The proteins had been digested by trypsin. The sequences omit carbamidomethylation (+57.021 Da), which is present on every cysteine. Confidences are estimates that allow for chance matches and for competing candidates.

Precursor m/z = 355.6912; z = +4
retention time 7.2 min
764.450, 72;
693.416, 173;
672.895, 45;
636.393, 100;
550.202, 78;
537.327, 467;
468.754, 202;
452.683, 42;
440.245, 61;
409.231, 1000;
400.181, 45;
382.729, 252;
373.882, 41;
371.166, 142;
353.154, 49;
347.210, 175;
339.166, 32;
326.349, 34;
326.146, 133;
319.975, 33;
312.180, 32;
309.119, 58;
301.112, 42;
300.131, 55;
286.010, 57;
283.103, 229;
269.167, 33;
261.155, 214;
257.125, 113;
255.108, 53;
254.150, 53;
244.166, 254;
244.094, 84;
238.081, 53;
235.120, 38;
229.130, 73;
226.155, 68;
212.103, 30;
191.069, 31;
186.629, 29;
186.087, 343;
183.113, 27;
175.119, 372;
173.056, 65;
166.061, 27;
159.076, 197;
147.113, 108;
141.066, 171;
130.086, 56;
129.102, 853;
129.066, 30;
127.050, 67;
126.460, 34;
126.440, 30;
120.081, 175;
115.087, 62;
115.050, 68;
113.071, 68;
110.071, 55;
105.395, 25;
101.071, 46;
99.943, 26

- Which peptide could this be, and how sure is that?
  GGAANIGDAGVKPHR
Chance of being right: 99%

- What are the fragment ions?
  internal GA-CO (101.071); Imm-H (110.071); b2 (115.050); internal GA (129.066); internal GD (173.056); y1 (175.119); b3 (186.087); internal KP (226.155); a4 (229.130); internal PH (235.120); internal GDA (244.094); b4 (257.125); y4++ (269.167); internal GDAG (301.112); y2 (312.180); y6++ (347.210); b5-H2O (353.154); b5 (371.166); y7++ (382.729); internal NIGD (400.181); y3 (409.231); y8++ (440.245); y9++ (468.754); y4 (537.327); y5 (636.393); y6 (693.416); y7 (764.450)

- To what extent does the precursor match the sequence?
  A theoretical m/z of 355.6917 puts the error at -1.5 ppm.

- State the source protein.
  Uncharacterized protein (SMACR_08053, A0A8S8ZTF9), residues 47 to 61.

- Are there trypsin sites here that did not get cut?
  No.